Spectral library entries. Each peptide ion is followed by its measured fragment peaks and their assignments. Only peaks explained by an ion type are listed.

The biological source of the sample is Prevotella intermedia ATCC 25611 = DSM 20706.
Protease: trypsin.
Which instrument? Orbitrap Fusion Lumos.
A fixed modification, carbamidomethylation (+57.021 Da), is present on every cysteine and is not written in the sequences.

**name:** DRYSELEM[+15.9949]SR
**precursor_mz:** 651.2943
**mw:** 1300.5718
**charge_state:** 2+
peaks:
102.05:2 immonium E
136.08:3 immonium Y
158.09:2 y1-NH3
175.12:2 y1
245.12:2 y2-NH3
255.11:4 b2-NH3
272.14:1 b2
345.19:2 y3-CH4SO
561.78:12 y9-CH4SO^2
587.31:1 y5-CH4SO
593.78:11 y9^2
619.29:100 parent-CH4SO^2
642.29:4 parent-H2O^2
764.36:2 b6
803.39:3 y7-CH4SO
865.41:2 a7
893.40:5 b7
966.46:3 y8-CH4SO
1030.45:1 y8
1040.44:1 b8
Assignment confidence: secure, 99%

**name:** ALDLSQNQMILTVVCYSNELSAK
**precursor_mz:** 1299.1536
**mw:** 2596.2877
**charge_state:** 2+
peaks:
147.11:23 y1
157.13:19 a2
201.12:24 y2-NH3
243.11:24 int(QN)
300.16:88 b3
305.18:35 y3
418.27:28 y4
458.20:18 int(SQNQ)
547.31:22 y5
661.35:32 y6
748.38:62 y7
853.41:24 b8-NH3
870.43:26 b8
911.44:55 y8
984.45:33 b9-NH3
1001.47:25 b9
1071.48:85 y9
1170.55:100 y10
1269.62:51 y11
1370.66:87 y12
1483.75:94 y13
1484.75:97 y13 13C
1596.83:48 y14
1727.87:30 y15
Assignment confidence: secure, 99%

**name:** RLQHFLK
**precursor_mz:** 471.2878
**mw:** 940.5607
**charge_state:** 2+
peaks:
84.08:18 immonium K-NH3
86.10:35 immonium L/I
110.07:25 immonium H
120.08:87 immonium F
129.10:43 y1-H2O
130.09:26 y1-NH3
147.11:47 y1
260.20:28 y2
268.16:44 b4^2
341.69:42 b5^2
398.25:14 b3
507.32:17 a4
535.31:100 b4
654.38:25 a5
682.38:33 b5
767.47:18 a6
795.46:18 b6
Assignment confidence: secure, 98%

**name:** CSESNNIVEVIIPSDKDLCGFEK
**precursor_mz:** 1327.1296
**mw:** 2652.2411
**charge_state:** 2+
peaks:
359.10:5 b3-H2O
377.11:6 b3
428.21:4 int(PSDK)
429.21:4 int(SNNI)
480.25:5 y4
640.28:12 y5
656.33:6 int(PSDKDL)
675.21:15 b6-NH3
692.23:12 b6
753.36:16 y6
777.32:5 a7
788.29:18 b7-NH3
805.32:16 b7
868.39:9 y7
887.36:6 b8-NH3
904.38:5 b8
996.48:16 y8
1016.40:5 b9-NH3
1033.43:6 b9
1111.51:4 y9
1115.47:4 b10-NH3
1132.49:7 b10
1198.54:4 y10
1277.58:10 y11-H2O
1295.59:100 y11
1408.68:28 y12
1521.76:19 y13
1620.83:9 y14
1749.87:10 y15
1848.94:10 y16
Assignment confidence: secure, 99%

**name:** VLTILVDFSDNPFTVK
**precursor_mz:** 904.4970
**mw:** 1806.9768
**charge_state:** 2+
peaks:
147.11:14 y1
185.16:46 a2
187.14:33 int(LT-CO)
197.13:9 int(LT-H2O)
213.16:68 b2
215.14:44 int(LT)
227.18:14 int(IL)
246.18:10 y2
296.20:97 b3-H2O
310.21:28 int(LTI-H2O)
314.21:78 b3
326.24:11 int(ILV)
328.17:13 int(PFT-H2O)
328.19:9 int(LVD)
328.22:45 int(LTI)
346.18:11 int(PFT)
347.23:19 y3
399.30:18 a4
409.28:73 b4-H2O
427.29:45 b4
441.31:16 int(LTIL)
512.38:9 a5
522.37:19 b5-H2O
540.38:16 b5
573.34:8 y5-H2O
591.35:79 y5
621.43:8 b6-H2O
705.39:37 y6
820.42:17 y7
907.45:36 y8
1054.52:48 y9
1169.55:100 y10
1268.62:88 y11
1381.70:59 y12
1494.78:10 y13
1595.83:10 y14
Assignment confidence: secure, 99%